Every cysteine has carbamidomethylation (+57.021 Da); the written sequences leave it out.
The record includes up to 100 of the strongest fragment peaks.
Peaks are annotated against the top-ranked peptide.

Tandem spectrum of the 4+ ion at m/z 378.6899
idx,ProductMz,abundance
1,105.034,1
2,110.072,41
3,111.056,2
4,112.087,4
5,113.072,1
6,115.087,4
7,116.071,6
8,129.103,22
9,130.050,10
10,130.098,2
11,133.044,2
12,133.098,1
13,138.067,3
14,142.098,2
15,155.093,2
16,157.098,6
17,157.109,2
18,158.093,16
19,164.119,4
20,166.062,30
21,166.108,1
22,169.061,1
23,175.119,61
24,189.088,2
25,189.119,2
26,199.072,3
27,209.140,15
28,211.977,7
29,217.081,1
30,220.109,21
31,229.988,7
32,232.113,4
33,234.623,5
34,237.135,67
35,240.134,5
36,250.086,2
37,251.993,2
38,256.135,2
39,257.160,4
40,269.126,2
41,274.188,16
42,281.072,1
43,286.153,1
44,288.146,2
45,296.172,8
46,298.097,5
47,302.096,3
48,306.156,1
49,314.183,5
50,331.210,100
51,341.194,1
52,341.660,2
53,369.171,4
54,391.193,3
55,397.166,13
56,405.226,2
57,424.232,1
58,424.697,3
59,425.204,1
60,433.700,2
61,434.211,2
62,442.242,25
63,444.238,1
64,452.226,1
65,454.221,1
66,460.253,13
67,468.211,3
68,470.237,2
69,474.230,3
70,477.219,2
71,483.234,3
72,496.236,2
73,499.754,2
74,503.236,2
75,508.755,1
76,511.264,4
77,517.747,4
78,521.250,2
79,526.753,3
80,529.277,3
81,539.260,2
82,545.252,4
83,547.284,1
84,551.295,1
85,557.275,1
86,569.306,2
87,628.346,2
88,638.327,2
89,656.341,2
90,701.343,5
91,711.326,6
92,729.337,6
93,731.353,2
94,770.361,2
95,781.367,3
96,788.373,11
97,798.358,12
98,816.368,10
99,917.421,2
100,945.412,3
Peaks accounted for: 175.119 -> y1; 274.188 -> y2; 331.210 -> y3; 166.108 -> y3 2+; 460.253 -> y4; 547.284 -> y5; 444.238 -> y8 2+; 508.755 -> y9 2+; 237.135 -> b2; 397.166 -> b3; 496.236 -> b4; 391.193 -> b6 2+; 483.234 -> b8 2+; 526.753 -> b9 2+; 157.109 -> y1-H2O; 158.093 -> y1-NH3; 257.160 -> y2-NH3; 314.183 -> y3-NH3; 442.242 -> y4-H2O; 529.277 -> y5-H2O; 499.754 -> y9-H2O 2+; 474.230 -> b8-H2O 2+; 517.747 -> b9-H2O 2+; 209.140 -> a2; 369.171 -> a3; 129.103 -> GV-CO internal; 157.098 -> GV internal; 189.088 -> SE-CO internal; 199.072 -> SE-H2O internal; 217.081 -> SE internal; 286.153 -> ER internal; 298.097 -> HC internal; 341.194 -> RPS internal; 470.237 -> ERPS internal; 545.252 -> CVER internal; 110.072 -> Imm-H; 112.087 -> Imm-R-NH3; 133.044 -> Imm-C(cam)
Interpretation: VHCVERPSSEGVR
Match confidence: confident
Next best: none
Matched intensity: 66%; Taxon: Leishmania tarentolae

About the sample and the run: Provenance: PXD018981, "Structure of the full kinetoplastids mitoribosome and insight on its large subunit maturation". Species in the dataset: Leishmania tarentolae and Trypanosoma cruzi cruzi. The enzyme used for digestion was trypsin. MS used: Q Exactive.